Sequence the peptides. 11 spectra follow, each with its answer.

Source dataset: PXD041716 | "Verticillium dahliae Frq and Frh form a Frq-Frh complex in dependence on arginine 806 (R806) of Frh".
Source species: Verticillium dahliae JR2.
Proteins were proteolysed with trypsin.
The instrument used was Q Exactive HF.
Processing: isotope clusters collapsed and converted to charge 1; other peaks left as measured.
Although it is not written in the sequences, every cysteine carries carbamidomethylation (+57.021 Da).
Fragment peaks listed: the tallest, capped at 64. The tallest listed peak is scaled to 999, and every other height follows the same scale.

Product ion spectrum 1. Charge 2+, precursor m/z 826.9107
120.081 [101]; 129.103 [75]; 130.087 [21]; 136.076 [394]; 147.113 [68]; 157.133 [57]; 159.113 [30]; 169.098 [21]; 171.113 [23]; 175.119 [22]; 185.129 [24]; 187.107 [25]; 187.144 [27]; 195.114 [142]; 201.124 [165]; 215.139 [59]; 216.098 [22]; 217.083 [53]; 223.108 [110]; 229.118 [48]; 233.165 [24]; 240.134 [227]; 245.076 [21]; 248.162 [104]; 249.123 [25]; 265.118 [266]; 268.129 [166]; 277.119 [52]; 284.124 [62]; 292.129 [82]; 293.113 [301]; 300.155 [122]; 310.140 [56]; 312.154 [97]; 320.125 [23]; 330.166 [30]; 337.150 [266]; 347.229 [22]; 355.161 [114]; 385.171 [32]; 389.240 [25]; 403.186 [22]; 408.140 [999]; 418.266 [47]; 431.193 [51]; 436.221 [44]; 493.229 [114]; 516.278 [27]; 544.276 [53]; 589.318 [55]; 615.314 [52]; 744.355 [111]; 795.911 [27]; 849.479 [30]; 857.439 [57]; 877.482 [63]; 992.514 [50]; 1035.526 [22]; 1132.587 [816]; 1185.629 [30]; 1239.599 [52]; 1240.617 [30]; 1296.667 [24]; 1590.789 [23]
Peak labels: 147.113 is y1; 389.240 is y3; 589.318 is y5; 849.479 is y7; 1035.526 is y9; 1132.587 is y10; 293.113 is b2; 408.140 is b3; 129.103 is y1-18; 130.087 is y1-17; 265.118 is a2; 157.133 is LA-28 internal; 169.098 is PA internal; 185.129 is LA internal; 201.124 is DI-28 internal; 217.083 is ED-28 internal; 229.118 is DI internal; 245.076 is ED internal; 284.124 is PAD internal; 431.193 is PADF internal; 544.276 is PADFL internal; 615.314 is PADFLA internal; 120.081 is F immonium; 136.076 is Y immonium
Best match: YEDIPADFLAEIEK - 90%

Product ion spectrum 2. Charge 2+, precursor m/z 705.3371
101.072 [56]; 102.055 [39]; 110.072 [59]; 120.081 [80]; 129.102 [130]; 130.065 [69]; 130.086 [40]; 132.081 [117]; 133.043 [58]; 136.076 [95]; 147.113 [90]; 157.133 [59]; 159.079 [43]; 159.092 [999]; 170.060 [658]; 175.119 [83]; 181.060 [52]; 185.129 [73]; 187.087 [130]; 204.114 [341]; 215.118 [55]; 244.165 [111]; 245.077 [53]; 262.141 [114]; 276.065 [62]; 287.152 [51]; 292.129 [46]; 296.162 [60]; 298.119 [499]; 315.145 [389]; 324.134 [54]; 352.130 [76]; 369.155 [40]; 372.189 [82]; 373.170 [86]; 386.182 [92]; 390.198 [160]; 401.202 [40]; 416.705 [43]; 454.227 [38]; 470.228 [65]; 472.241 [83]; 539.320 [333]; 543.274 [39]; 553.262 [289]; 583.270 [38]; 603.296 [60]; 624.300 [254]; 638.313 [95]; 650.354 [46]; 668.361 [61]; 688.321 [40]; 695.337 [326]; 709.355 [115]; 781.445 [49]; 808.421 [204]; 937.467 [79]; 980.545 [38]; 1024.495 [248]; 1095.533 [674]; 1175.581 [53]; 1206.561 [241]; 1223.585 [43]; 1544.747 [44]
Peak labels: 147.113 is y1; 262.141 is y2; 390.198 is y3; 553.262 is y4; 624.300 is y5; 695.337 is y6; 808.421 is y7; 937.467 is y8; 1024.495 is y9; 1095.533 is y10; 1223.585 is y11; 315.145 is b2; 386.182 is b3; 129.102 is y1-18; 130.086 is y1-17; 372.189 is y3-18; 373.170 is y3-17; 1206.561 is y11-17; 603.296 is y11-18^2; 298.119 is b2-17; 369.155 is b3-17; 287.152 is a2; 157.133 is LA-28 internal; 185.129 is LA internal; 292.129 is YQ internal; 401.202 is ASEL internal; 101.072 is Q immonium; 102.055 is E immonium; 136.076 is Y immonium; 159.092 is W immonium
Best match: WQASELAAYQDK - 99%

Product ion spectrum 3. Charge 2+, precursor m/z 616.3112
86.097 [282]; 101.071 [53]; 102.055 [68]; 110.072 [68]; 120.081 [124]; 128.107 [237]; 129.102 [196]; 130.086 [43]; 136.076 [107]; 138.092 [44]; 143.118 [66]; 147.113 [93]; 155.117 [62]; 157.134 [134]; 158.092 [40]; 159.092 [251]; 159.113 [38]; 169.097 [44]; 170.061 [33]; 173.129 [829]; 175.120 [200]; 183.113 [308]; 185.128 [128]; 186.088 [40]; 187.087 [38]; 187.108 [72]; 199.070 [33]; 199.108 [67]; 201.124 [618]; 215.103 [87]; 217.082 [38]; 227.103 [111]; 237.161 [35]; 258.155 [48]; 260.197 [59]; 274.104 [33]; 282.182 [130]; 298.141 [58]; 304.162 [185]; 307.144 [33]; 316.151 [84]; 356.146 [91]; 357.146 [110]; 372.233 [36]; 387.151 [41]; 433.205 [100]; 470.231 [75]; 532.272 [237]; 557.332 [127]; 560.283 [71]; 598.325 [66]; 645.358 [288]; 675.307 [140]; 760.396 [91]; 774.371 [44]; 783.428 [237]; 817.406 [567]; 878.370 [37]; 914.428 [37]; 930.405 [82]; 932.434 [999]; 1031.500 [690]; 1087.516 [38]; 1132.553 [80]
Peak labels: 175.120 is y1; 304.162 is y2; 433.205 is y3; 532.272 is y4; 645.358 is y5; 817.406 is y7; 932.434 is y8; 1031.500 is y9; 1132.553 is y10; 201.124 is b2; 158.092 is y1-17; 914.428 is y8-18; 183.113 is b2-18; 282.182 is b3-18; 173.129 is a2; 187.108 is VD-28 internal; 215.103 is VD internal; 298.141 is TVD-18 internal; 316.151 is TVD internal; 387.151 is VDGD internal; 86.097 is L/I immonium; 102.055 is E immonium
Best match: VTVDGDIVEER - 99%

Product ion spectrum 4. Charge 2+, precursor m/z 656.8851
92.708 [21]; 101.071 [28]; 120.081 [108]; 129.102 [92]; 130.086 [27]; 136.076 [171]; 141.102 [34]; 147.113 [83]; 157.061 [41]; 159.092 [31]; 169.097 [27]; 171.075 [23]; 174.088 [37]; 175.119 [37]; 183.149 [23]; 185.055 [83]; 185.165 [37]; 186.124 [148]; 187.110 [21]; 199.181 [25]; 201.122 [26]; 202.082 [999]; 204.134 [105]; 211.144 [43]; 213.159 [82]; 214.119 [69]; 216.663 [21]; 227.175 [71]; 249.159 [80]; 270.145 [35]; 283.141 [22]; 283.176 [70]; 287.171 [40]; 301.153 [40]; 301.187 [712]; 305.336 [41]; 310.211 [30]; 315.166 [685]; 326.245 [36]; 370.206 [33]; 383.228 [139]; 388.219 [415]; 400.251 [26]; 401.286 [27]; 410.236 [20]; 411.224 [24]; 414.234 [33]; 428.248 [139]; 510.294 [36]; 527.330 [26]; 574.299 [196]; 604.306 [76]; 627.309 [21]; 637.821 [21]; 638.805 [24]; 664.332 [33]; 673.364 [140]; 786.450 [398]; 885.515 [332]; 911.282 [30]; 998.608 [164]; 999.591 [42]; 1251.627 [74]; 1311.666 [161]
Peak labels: 147.113 is y1; 204.134 is y2; 301.187 is y3; 388.219 is y4; 574.299 is y5; 673.364 is y6; 786.450 is y7; 885.515 is y8; 998.608 is y9; 202.082 is b2; 315.166 is b3; 428.248 is b4; 129.102 is y1-18; 130.086 is y1-17; 186.124 is y2-18; 187.110 is y2-17; 283.176 is y3-18; 370.206 is y4-18; 185.055 is b2-17; 410.236 is b4-18; 411.224 is b4-17; 510.294 is b5-17; 174.088 is a2; 287.171 is a3; 185.165 is LV-28 internal; 199.181 is LL-28 internal; 213.159 is LV internal; 227.175 is LL internal; 326.245 is LLV internal; 159.092 is W immonium
Best match: SNLLVLVWSPGK - 99%

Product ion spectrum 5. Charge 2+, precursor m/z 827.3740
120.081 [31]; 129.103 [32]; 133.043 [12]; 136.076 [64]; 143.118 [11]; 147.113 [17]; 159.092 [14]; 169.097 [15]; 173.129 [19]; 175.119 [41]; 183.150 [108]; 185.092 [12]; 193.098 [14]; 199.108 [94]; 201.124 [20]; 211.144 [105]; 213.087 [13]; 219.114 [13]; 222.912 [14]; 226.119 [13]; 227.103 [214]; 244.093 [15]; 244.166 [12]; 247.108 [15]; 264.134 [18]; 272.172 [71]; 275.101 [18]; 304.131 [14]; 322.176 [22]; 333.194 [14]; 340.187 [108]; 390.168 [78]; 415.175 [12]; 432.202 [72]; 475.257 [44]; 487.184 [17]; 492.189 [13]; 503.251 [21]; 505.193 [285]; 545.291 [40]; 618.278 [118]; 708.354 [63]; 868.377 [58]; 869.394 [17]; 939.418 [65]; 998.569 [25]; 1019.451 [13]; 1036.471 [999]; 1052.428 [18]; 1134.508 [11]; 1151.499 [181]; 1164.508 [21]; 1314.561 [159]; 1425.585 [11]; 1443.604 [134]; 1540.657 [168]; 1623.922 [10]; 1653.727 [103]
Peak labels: 175.119 is y1; 272.172 is y2; 432.202 is y3; 545.291 is y4; 708.354 is y5; 868.377 is y6; 939.418 is y7; 1036.471 is y8; 1151.499 is y9; 1314.561 is y10; 1443.604 is y11; 1540.657 is y12; 211.144 is b2; 340.187 is b3; 503.251 is b4; 618.278 is b5; 415.175 is y3-17; 1019.451 is y8-17; 1425.585 is y11-18; 322.176 is b3-18; 183.150 is a2; 475.257 is a4; 169.097 is PA internal; 185.092 is DP-28 internal; 199.108 is PE-28 internal; 213.087 is DP internal; 227.103 is PE internal; 390.168 is PEY internal; 492.189 is PACY internal; 505.193 is PEYD internal; 133.043 is C(cam) immonium; 136.076 is Y immonium
Best match: LPEYDPACYLCPR - 99%

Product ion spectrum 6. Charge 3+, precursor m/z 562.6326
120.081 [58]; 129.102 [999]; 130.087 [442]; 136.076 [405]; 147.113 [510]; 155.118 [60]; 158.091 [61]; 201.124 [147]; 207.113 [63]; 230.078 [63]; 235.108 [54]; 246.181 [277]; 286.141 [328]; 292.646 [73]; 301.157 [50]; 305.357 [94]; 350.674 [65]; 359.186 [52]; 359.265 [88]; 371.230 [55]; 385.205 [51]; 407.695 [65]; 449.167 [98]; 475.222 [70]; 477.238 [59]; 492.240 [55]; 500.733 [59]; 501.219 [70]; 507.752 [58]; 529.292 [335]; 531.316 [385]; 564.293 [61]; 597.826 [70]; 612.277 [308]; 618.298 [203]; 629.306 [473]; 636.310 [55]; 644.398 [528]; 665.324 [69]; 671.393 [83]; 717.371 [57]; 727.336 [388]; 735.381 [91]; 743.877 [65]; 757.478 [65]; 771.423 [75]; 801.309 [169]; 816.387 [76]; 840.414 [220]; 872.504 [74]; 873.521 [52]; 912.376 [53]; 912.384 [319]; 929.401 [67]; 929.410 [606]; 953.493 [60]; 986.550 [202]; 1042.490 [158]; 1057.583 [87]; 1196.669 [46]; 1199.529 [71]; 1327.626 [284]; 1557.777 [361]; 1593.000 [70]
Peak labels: 147.113 is y1; 246.181 is y2; 359.265 is y3; 531.316 is y5; 644.398 is y6; 757.478 is y7; 872.504 is y8; 986.550 is y9; 1057.583 is y10; 529.292 is y10^2; 597.826 is y11^2; 743.877 is y13^2; 1557.777 is y14; 492.240 is b4; 629.306 is b5; 350.674 is b6^2; 407.695 is b7^2; 929.410 is b8; 1042.490 is b9; 1327.626 is b12; 129.102 is y1-18; 130.087 is y1-17; 475.222 is b4-17; 612.277 is b5-17; 912.384 is b8-17; 207.113 is AY-28 internal; 230.078 is ND internal; 235.108 is AY internal; 286.141 is LGD internal; 385.205 is GDIV internal; 136.076 is Y immonium
Best match: KAYEHANDLLGDIVK - 99%

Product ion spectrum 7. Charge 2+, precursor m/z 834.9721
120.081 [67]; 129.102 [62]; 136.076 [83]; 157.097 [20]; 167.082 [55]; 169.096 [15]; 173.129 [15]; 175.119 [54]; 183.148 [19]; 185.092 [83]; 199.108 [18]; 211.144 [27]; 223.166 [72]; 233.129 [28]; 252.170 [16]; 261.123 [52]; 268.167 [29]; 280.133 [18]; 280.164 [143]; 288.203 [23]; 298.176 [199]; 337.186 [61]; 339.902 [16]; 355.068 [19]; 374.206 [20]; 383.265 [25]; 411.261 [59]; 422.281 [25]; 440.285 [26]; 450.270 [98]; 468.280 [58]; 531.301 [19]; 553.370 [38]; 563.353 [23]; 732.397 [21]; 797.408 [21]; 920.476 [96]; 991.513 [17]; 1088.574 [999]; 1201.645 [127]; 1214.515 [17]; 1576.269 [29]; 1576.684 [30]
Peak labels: 175.119 is y1; 920.476 is y8; 991.513 is y9; 1088.574 is y10; 1201.645 is y11; 268.167 is b3; 468.280 is b5; 337.186 is b4-18; 450.270 is b5-18; 563.353 is b6-18; 440.285 is a5; 157.097 is PS-28 internal; 167.082 is PS-18 internal; 169.096 is PA internal; 183.148 is LP-28 internal; 185.092 is PS internal; 211.144 is LP internal; 280.164 is LPS-18 internal; 298.176 is LPS internal; 374.206 is PLY internal; 411.261 is LPSI internal; 136.076 is Y immonium
Best match: GLPSILPAPLYEAATR - 90%

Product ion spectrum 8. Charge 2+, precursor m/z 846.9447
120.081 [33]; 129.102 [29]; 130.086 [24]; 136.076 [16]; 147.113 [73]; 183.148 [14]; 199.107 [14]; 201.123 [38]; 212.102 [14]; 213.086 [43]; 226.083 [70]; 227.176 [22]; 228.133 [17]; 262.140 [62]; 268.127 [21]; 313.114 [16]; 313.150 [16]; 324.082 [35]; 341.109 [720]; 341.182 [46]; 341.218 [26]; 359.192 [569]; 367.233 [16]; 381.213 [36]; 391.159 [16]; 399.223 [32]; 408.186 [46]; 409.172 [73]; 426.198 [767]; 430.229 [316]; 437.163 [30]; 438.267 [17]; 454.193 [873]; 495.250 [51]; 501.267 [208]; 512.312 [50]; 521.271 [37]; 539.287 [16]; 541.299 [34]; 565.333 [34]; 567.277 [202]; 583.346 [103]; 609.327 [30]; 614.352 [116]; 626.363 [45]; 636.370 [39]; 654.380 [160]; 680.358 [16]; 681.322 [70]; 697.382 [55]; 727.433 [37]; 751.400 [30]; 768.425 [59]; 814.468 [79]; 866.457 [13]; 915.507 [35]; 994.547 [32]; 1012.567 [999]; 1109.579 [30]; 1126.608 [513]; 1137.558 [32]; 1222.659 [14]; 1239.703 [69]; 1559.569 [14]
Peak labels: 147.113 is y1; 262.140 is y2; 359.192 is y3; 430.229 is y4; 501.267 is y5; 614.352 is y6; 727.433 is y7; 814.468 is y8; 915.507 is y9; 1012.567 is y10; 1126.608 is y11; 1239.703 is y12; 226.083 is b2; 341.109 is b3; 454.193 is b4; 567.277 is b5; 681.322 is b6; 129.102 is y1-18; 130.086 is y1-17; 341.182 is y3-18; 399.223 is y8-17^2; 994.547 is y10-18; 1109.579 is y11-17; 1222.659 is y12-17; 324.082 is b3-17; 437.163 is b4-17; 313.114 is a3; 426.198 is a4; 539.287 is a5; 199.107 is PT internal; 201.123 is SL internal; 212.102 is NP internal; 213.086 is PD internal; 227.176 is LL internal; 228.133 is LN internal; 313.150 is NPT internal; 341.218 is LLN internal; 512.312 is PTSLL internal; 583.346 is PTSLLA internal
Best match: [Gln->pyro-Glu]-QNDLLNPTSLLAAPDK - 99%

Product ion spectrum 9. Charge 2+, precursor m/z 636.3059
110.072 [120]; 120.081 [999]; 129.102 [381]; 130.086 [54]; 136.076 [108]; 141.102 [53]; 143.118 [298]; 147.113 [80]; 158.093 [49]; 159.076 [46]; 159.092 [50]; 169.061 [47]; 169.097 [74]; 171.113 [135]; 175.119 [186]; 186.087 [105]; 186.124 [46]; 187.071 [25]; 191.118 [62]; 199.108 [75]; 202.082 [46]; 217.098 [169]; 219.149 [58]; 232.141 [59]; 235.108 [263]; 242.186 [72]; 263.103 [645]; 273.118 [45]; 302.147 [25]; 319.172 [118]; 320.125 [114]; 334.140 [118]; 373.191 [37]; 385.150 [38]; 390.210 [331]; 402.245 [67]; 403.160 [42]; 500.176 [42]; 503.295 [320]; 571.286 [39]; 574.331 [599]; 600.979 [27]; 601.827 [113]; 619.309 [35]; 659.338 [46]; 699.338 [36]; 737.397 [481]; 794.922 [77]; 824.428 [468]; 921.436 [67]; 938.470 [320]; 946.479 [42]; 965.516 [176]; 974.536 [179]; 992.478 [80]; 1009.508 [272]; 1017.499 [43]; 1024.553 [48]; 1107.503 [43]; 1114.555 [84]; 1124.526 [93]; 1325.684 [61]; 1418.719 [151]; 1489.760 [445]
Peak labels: 175.119 is y1; 232.141 is y2; 319.172 is y3; 390.210 is y4; 503.295 is y5; 574.331 is y6; 737.397 is y7; 824.428 is y8; 938.470 is y9; 1009.508 is y10; 1124.526 is y11; 263.103 is b2; 334.140 is b3; 158.093 is y1-17; 302.147 is y3-17; 921.436 is y9-17; 992.478 is y10-17; 1107.503 is y11-17; 235.108 is a2; 159.076 is AS internal; 186.087 is AN internal; 187.071 is DA internal; 202.082 is NS internal; 273.118 is ANS internal; 120.081 is F immonium; 136.076 is Y immonium
Best match: FDANSYALASGR - 99%

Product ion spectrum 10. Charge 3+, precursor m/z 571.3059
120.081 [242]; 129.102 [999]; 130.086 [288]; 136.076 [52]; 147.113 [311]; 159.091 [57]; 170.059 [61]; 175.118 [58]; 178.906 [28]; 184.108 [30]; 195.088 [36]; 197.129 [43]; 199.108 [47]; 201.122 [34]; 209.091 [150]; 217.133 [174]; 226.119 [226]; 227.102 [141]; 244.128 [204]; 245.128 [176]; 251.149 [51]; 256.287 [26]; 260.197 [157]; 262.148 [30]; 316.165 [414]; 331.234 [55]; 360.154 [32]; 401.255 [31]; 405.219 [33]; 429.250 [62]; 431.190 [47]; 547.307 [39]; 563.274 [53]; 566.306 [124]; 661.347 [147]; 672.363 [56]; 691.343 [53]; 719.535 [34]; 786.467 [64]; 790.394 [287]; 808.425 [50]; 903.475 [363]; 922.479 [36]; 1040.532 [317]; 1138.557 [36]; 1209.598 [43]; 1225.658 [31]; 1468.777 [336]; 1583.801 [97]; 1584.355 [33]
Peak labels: 147.113 is y1; 260.197 is y2; 331.234 is y3; 547.307 is y5; 661.347 is y6; 790.394 is y7; 903.475 is y8; 1040.532 is y9; 1468.777 is y13; 1583.801 is y14; 244.128 is b2; 672.363 is b6; 405.219 is b7^2; 691.343 is b12^2; 129.102 is y1-18; 130.086 is y1-17; 226.119 is b2-18; 227.102 is b2-17; 217.133 is PF-28 internal; 245.128 is PF internal; 251.149 is LH internal; 316.165 is PFA internal; 360.154 is DPF internal; 429.250 is PFAL internal; 431.190 is DPFA internal; 566.306 is PFALH internal; 120.081 is F immonium
Best match: KDPFALHLENSEALK - 99%

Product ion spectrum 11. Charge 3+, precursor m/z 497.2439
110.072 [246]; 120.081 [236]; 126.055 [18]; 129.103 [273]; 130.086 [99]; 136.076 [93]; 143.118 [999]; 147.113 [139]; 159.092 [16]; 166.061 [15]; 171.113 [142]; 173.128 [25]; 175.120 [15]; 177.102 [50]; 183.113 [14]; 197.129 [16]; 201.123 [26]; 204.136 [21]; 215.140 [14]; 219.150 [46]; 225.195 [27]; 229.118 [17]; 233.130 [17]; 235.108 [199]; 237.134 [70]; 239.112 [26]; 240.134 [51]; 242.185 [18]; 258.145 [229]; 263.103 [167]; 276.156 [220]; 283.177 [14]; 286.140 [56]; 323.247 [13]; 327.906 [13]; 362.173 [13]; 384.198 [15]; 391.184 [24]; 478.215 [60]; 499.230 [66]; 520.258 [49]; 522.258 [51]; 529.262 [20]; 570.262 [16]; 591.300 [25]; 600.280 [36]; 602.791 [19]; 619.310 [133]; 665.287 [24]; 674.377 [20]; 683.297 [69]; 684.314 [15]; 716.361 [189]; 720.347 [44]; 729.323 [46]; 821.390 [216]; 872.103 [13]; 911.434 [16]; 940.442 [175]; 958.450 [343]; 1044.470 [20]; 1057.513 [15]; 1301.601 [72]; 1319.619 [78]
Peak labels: 147.113 is y1; 276.156 is y2; 391.184 is y3; 478.215 is y4; 591.300 is y5; 720.347 is y6; 821.390 is y7; 958.450 is y8; 1057.513 is y9; 529.262 is y9^2; 602.791 is y10^2; 1319.619 is y11; 171.113 is b2; 286.140 is b3; 129.103 is y1-18; 130.086 is y1-17; 940.442 is y8-18; 520.258 is y9-18^2; 1301.601 is y11-18; 143.118 is a2; 258.145 is a3; 173.128 is LS-28 internal; 183.113 is LS-18 internal; 201.123 is LS internal; 229.118 is LD internal; 235.108 is DF-28 internal; 237.134 is VH internal; 239.112 is HT internal; 263.103 is DF internal; 362.173 is DFV internal; 499.230 is DFVH internal; 110.072 is H immonium; 120.081 is F immonium
Best match: GLDFVHTELSDEK - 99%